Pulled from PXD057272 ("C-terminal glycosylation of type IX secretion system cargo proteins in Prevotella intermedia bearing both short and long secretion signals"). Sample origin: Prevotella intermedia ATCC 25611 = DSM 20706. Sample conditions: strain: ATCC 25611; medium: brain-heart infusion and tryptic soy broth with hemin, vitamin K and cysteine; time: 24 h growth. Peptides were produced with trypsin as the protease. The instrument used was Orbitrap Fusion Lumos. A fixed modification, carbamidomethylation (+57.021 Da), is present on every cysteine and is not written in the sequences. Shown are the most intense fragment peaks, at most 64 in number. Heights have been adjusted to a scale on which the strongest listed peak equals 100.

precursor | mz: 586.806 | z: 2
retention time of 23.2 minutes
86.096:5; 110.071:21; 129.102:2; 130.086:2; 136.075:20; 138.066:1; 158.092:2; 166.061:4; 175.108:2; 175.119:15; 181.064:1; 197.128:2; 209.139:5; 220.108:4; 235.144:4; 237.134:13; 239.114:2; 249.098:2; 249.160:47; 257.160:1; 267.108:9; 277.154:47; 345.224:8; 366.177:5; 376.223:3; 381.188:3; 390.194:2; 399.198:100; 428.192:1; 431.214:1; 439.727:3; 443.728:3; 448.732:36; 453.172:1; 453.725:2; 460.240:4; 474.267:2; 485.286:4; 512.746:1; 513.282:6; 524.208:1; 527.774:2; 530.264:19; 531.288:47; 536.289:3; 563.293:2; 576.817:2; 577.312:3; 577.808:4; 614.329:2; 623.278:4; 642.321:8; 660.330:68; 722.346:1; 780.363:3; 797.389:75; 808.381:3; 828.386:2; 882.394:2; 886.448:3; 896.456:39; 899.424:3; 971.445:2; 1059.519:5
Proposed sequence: LYVHEGEAVR
Confidence in the match: very high, 99%
Modified residues: none
Formula: C52H81N15O16
Matched intensity: 90%
Bond coverage: 9 of 9
Fragment assignments: 399.198 y7++, 797.389 y7, 660.330 y6, 249.160 a2, 531.288 y5, 277.154 b2, 896.456 y8, 448.732 y8++, 110.071 H immonium, 136.075 Y immonium, 530.264 y9++, 175.119 y1, 237.134 internal-VH, 267.108 internal-HE, 345.224 y3, 642.321 b5, 513.282 b4, 86.096 L/I immonium, 209.139 internal-VH-CO, 366.177 internal-VHE, 1059.519 y9, 485.286 a4, 899.424 b8, 376.223 b3, 439.727 y8-H2O++, 780.363 y7-NH3, 239.114 internal-HE-CO, 158.092 y1-NH3, 474.267 y4, 249.098 internal-HE-H2O, 828.386 b7, 614.329 a5, 390.194 y7-H2O++, 453.172 internal-HEGE, 257.160 y2-NH3